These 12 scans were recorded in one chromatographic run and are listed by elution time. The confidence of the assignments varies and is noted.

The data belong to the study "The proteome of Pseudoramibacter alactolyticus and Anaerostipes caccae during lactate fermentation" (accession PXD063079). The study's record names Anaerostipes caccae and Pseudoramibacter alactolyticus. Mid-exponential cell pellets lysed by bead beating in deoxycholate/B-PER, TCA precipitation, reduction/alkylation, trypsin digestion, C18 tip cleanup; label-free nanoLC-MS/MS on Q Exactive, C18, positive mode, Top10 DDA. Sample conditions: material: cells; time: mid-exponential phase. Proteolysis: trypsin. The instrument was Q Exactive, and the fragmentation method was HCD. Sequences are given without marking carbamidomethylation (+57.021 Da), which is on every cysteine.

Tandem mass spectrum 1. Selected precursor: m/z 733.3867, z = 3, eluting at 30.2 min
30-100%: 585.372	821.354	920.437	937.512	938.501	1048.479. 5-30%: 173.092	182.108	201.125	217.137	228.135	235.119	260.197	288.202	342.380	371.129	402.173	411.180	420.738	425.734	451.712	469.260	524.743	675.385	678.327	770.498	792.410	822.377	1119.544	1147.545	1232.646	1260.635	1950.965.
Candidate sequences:
1. RGDYGGNTVQVIPHVTNEIK via the M+1 peak (0.90)
Share of listed intensity explained: 63%; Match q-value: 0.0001; Species: Anaerostipes caccae; Observed mass: 2197.138 Da (M+1 peak)
Labelled peaks:
  260.20 y2 +IK
  420.74 y7++
  937.51 y8 +P
  469.26 y8++
  821.35 b8
  411.18 b8++
  920.44 b9 +V
  1048.48 b10 +Q
  524.74 b10++
  1147.55 b11 +V
  1260.64 b12 +I
  402.17 b8-H2O++
  451.71 b9-H2O++
  1232.65 a12
  201.13 internal-TV
  228.14 internal-VQ
  235.12 internal-PH

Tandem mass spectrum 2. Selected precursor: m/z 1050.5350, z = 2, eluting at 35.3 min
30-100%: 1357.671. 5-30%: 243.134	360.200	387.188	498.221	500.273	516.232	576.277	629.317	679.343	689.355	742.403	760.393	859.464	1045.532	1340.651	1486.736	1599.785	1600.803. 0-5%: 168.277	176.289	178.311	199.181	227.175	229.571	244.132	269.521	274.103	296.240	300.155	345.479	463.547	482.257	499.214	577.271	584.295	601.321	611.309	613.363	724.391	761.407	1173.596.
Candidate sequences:
1. ILSGELEPSQGEVAITDGQR via the M+1 peak (0.99)
Share of listed intensity explained: 78%; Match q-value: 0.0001; Species: Anaerostipes caccae; Observed mass: 2099.055 Da (M+1 peak)
Labelled peaks:
  360.20 y3 +GQR
  576.28 y5 +TD
  689.36 y6 +I
  760.39 y7 +A
  859.46 y8 +V
  1045.53 y10 +GE
  1173.60 y11 +Q
  1357.67 y13 +PS
  679.34 y13++
  1486.74 y14 +E
  1599.79 y15 +L
  227.18 b2 +IL
  500.27 b5 +SGE
  613.36 b6 +L
  742.40 b7 +E
  1340.65 y13-NH3
  482.26 b5-H2O
  724.39 b7-H2O
  199.18 a2
  243.13 internal-EL
  274.10 internal-SGE
  300.16 internal-GEL
  387.19 internal-LSGE
  499.21 internal-PSQGE

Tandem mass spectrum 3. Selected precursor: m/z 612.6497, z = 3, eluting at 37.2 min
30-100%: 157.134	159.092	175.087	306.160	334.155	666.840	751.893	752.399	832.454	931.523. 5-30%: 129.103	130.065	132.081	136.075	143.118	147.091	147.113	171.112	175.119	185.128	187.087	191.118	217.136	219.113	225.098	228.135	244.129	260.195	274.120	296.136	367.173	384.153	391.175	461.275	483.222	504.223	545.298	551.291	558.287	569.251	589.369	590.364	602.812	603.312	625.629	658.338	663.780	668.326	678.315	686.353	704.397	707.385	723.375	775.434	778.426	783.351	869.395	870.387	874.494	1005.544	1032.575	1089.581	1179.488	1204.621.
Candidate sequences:
1. FWGLGADGTVGAN[Deamidated]KNSIK (0.99)
Precursor mass error: +3.2 ppm; Share of listed intensity explained: 54%; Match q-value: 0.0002; Species: Anaerostipes caccae; Observed mass: 1834.927 Da
Labelled peaks:
  147.11 y1 +K
  260.20 y2 +I
  461.28 y4 +NS
  589.37 y5 +K
  704.40 y6 +N[Deamidated]
  775.43 y7 +A
  832.45 y8 +G
  931.52 y9 +V
  1032.58 y10 +T
  1089.58 y11 +G
  545.30 y11++
  1204.62 y12 +D
  602.81 y12++
  666.84 y14++ +GA
  723.38 y15++ +L
  751.89 y16++ +G
  334.16 b2 +FW
  391.18 b3 +G
  129.10 y1-H2O
  658.34 y14-NH3++
  306.16 a2
  143.12 internal-GL-CO
  171.11 internal-GL
  228.14 internal-GLG
  244.13 internal-N[Deamidated]K
  159.09 W immonium
  603.31 y12++ isotope
  752.40 y16++ isotope

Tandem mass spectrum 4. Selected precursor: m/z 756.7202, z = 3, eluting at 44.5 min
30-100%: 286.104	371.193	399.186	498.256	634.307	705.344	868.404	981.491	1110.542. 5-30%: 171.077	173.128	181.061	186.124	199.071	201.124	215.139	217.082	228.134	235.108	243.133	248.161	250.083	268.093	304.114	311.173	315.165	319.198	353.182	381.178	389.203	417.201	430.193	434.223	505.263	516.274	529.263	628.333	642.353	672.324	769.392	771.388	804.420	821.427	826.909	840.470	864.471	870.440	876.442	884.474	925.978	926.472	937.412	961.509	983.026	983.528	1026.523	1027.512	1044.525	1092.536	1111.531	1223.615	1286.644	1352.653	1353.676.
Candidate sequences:
1. ESSIVVDGKEIEIYAEADATK via the M+1 peak (0.99)
Share of listed intensity explained: 70%; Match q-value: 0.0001; Species: Anaerostipes caccae; Observed mass: 2267.139 Da (M+1 peak)
Labelled peaks:
  248.16 y2 +TK
  319.20 y3 +A
  434.22 y4 +D
  505.26 y5 +A
  634.31 y6 +E
  705.34 y7 +A
  868.40 y8 +Y
  981.49 y9 +I
  1110.54 y10 +E
  1223.62 y11 +I
  1352.65 y12 +E
  769.39 y14++ +GK
  826.91 y15++ +D
  876.44 y16++ +V
  925.98 y17++ +V
  217.08 b2 +ES
  304.11 b3 +S
  417.20 b4 +I
  516.27 b5 +V
  1044.53 b10
  1286.64 b12 +IE
  1092.54 y10-H2O
  199.07 b2-H2O
  286.10 b3-H2O
  399.19 b4-H2O
  498.26 b5-H2O
  1026.52 b10-H2O
  389.20 a4
  173.13 internal-SI-CO
  186.12 internal-GK
  201.12 internal-SI
  215.14 internal-EI-CO
  235.11 internal-YA
  243.13 internal-EI
  315.17 internal-GKE
  371.19 internal-VVDG
  430.19 internal-DGKE
  926.47 y17++ isotope

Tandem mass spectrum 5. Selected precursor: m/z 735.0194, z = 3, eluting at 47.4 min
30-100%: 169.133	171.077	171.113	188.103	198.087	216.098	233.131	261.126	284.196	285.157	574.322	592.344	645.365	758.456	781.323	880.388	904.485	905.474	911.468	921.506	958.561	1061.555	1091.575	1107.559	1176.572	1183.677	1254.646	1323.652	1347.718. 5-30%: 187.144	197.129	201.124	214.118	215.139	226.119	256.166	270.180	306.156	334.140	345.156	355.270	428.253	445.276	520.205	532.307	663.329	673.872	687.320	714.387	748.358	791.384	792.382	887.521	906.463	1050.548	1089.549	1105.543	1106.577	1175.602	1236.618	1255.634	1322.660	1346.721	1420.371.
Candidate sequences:
1. M[Oxidation]LSGDFNVFDGVIETN[Deamidated]DGKK (0.75)
2. something else (0.25)
Observed mass: 2202.036 Da
Labelled peaks:
  663.33 y6
  792.38 y7 +E
  905.47 y8 +I
  1061.56 y10 +GV
  1176.57 y11 +D
  1323.65 y12 +F
  261.13 b2 +M[Oxidation]L
  520.21 b5 +SGD
  781.32 b7 +FN
  880.39 b8 +V
  197.13 b2-CH4SO
  233.13 a2
  270.18 internal-GVI

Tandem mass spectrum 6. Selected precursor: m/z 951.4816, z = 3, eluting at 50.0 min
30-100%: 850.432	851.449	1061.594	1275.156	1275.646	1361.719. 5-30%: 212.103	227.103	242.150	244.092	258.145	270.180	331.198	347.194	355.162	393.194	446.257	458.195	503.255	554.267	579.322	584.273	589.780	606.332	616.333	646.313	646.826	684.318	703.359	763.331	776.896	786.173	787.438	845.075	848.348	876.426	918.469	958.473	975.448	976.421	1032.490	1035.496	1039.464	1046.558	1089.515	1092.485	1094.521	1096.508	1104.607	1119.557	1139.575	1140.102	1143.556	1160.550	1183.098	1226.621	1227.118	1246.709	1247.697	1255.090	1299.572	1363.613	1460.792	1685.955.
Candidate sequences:
1. TSNPSSGEFQDQLVDGKPLYELVAEK via the M+1 peak (0.85)
2. something else (0.15)
Share of listed intensity explained: 39%; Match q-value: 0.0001; Species: Anaerostipes caccae; Observed mass: 2851.423 Da (M+1 peak)
Labelled peaks:
  347.19 y3 +AEK
  446.26 y4 +V
  851.45 y7 +YEL
  1061.59 y9 +PL
  1246.71 y11 +GK
  1361.72 y12 +D
  1460.79 y13 +V
  787.44 y14++ +L
  1046.56 y18++
  1139.58 y20++ +GE
  1183.10 y21++ +S
  1226.62 y22++ +S
  1275.16 y23++ +P
  850.43 y23+++
  258.15 y2-H2O
  616.33 internal-PLYEL
  1227.12 y22++ isotope

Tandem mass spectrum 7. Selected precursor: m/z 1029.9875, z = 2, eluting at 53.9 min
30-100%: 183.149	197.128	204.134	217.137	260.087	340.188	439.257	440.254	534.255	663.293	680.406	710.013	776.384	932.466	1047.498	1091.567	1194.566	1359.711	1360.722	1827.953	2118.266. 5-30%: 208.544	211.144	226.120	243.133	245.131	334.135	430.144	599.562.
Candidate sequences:
1. MLSGDFNVFDGVIETNDGK via the M+1 peak (0.90)
Share of listed intensity explained: 49%; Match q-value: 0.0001; Species: Anaerostipes caccae; Observed mass: 2057.960 Da (M+1 peak)
Labelled peaks:
  204.13 y2 +GK
  534.26 y5 +TND
  663.29 y6 +E
  776.38 y7 +I
  932.47 y9 +GV
  1047.50 y10 +D
  1194.57 y11 +F
  245.13 b2 +ML
  217.14 a2
  243.13 internal-IE
  260.09 internal-SGD

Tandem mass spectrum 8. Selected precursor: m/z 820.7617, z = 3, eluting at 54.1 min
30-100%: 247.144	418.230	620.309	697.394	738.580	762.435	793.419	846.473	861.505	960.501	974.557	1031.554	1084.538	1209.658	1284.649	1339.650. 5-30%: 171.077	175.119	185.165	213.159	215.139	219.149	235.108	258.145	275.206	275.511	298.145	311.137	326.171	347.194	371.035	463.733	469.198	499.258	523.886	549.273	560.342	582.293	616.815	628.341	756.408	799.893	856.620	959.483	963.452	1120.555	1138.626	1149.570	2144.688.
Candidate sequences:
1. SRGVLDAGATSCYFIVTTLGTAAK via the M+1 peak (0.60)
2. something else (0.40)
Observed mass: 2459.263 Da (M+1 peak)
Labelled peaks:
  560.34 y6
  762.44 y8 +TT
  861.51 y9 +V
  628.34 b6
  756.41 b8 +AG
  799.89 b15++
  499.26 b11-H2O++

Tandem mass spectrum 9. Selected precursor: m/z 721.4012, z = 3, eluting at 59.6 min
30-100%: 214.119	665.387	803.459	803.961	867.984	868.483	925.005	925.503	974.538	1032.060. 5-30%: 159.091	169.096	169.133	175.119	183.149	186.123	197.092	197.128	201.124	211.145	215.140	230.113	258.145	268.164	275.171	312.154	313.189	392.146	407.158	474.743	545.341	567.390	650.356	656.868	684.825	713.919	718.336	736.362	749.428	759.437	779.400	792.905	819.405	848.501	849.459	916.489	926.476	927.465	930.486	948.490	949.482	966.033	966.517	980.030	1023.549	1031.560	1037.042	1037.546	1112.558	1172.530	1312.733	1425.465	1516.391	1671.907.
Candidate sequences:
1. VNVNEYLPLRDVVFNTLR via the M+1 peak (0.99)
Share of listed intensity explained: 68%; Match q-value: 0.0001; Species: Anaerostipes caccae; Observed mass: 2161.182 Da (M+1 peak)
Labelled peaks:
  175.12 y1 +R
  650.36 y5
  749.43 y6 +V
  848.50 y7 +V
  665.39 y11++
  803.46 y13++ +YL
  867.98 y14++ +E
  925.01 y15++ +N
  974.54 y16++ +V
  1031.56 y17++ +N
  214.12 b2 +VN
  313.19 b3 +V
  1312.73 y11-NH3
  656.87 y11-NH3++
  916.49 y15-NH3++
  966.03 y16-NH3++
  197.09 b2-NH3
  186.12 a2
  183.15 internal-LP-CO
  197.13 internal-TL-H2O
  211.15 internal-LP
  215.14 internal-TL
  407.16 internal-NEY
  803.96 y13++ isotope
  868.48 y14++ isotope
  925.50 y15++ isotope
  1032.06 y17++ isotope

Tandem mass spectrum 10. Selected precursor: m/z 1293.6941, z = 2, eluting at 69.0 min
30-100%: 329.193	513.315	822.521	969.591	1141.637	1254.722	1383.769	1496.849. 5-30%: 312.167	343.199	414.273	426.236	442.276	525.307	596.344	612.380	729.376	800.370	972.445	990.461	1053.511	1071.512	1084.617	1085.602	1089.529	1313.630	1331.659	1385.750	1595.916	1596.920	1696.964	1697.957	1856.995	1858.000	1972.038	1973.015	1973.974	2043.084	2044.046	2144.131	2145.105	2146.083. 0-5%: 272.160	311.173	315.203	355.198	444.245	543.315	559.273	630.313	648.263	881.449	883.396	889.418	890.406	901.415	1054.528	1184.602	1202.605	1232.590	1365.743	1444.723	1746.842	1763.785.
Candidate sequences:
1. VATGLTADCTVLEIGDFPLVAIPGR via the M+1 peak (0.99)
Share of listed intensity explained: 80%; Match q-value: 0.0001; Species: Anaerostipes caccae; Observed mass: 2585.374 Da (M+1 peak)
Labelled peaks:
  329.19 y3 +PGR
  442.28 y4 +I
  513.32 y5 +A
  612.38 y6 +V
  822.52 y8 +PL
  969.59 y9 +F
  1084.62 y10 +D
  1141.64 y11 +G
  1254.72 y12 +I
  1383.77 y13 +E
  1496.85 y14 +L
  1595.92 y15 +V
  1696.96 y16 +T
  1857.00 y17 +C
  1972.04 y18 +D
  2043.08 y19 +A
  272.16 b3 +VAT
  543.32 b6 +GLT
  729.38 b8 +AD
  889.42 b9 +C
  990.46 b10 +T
  1089.53 b11 +V
  1202.61 b12 +L
  1331.66 b13 +E
  1444.72 b14 +I
  1973.97 b19
  312.17 y3-NH3
  1365.74 y13-H2O
  311.17 b4-H2O
  525.31 b6-H2O
  596.34 b7-H2O
  972.45 b10-H2O
  1071.51 b11-H2O
  1184.60 b12-H2O
  1313.63 b13-H2O
  343.20 internal-ATGL
  1596.92 y15 isotope
  1697.96 y16 isotope
  1858.00 y17 isotope

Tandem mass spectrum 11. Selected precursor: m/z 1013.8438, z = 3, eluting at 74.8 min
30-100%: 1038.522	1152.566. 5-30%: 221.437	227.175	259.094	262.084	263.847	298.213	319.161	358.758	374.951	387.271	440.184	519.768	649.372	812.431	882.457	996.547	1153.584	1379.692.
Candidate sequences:
1. LIATDIDGTLVEEAAM[Oxidation]NLNPEYFDVIR via the M+1 peak (0.90)
Share of listed intensity explained: 78%; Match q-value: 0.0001; Species: Anaerostipes caccae; Observed mass: 3038.510 Da (M+1 peak)
Labelled peaks:
  387.27 y3 +VIR
  649.37 y5 +FD
  812.43 y6 +Y
  1038.52 y8 +PE
  519.77 y8++
  1152.57 y9 +N
  1379.69 y11 +NL
  227.18 b2 +LI
  298.21 b3 +A
  882.46 b9-H2O
  259.09 internal-EE
  262.08 internal-M[Oxidation]N
  440.18 internal-EYF

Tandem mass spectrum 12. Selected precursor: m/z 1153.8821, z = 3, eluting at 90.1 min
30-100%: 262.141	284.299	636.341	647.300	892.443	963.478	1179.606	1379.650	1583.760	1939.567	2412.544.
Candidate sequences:
1. YIAELEEDIM[Oxidation]PIDTLIGFAESEAGAQVFGADK via the M+1 peak (0.55)
2. YIAELEEDIMP[Oxidation]IDTLIGFAESEAGAQVFGADK via the M+1 peak (0.05)
3. something else (0.40)
Localization is not certain.
Observed mass: 3458.624 Da (M+1 peak)
Labelled peaks under the best match:
  262.14 y2 +DK
  636.34 y6
  892.44 y9 +GAQ
  963.48 y10 +A
  1379.65 y14
  1583.76 y16 +GF